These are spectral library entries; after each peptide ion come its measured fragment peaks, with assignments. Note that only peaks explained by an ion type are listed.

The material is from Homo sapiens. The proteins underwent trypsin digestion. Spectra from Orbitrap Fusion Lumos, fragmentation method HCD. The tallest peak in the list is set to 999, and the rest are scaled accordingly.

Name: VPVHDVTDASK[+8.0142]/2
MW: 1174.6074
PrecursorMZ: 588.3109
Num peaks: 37
110.071 76 imm. H
137.116 163 y1-H2O
155.127 164 y1
159.076 42 internal AS
169.133 247 a2
187.071 79 internal DA
197.128 384 b2
224.148 38 y2-H2O
237.136 54 internal VH
242.158 135 y2
253.094 59 internal HD
296.198 60 b3
313.196 233 y3
334.187 55 internal PVH
428.227 50 y4
431.712 53 y8-H2O²⁺
433.257 71 b4
440.717 779 y8²⁺
449.214 67 internal PVHD
490.251 176 y9²⁺
529.271 107 y5
530.272 116 b5-H2O
538.778 999 y10²⁺
548.281 98 b5
579.311 54 precursor-H2O²⁺
579.799 77 precursor-NH3²⁺
628.338 172 y6
743.368 387 y7
845.420 41 b8-H2O
862.415 45 y8-H2O
863.427 127 b8
880.427 609 y8
934.465 78 b9
979.496 330 y9
1003.487 51 b10-H2O
1021.498 41 b10
1076.547 142 y10
Confidence in the match: 0.99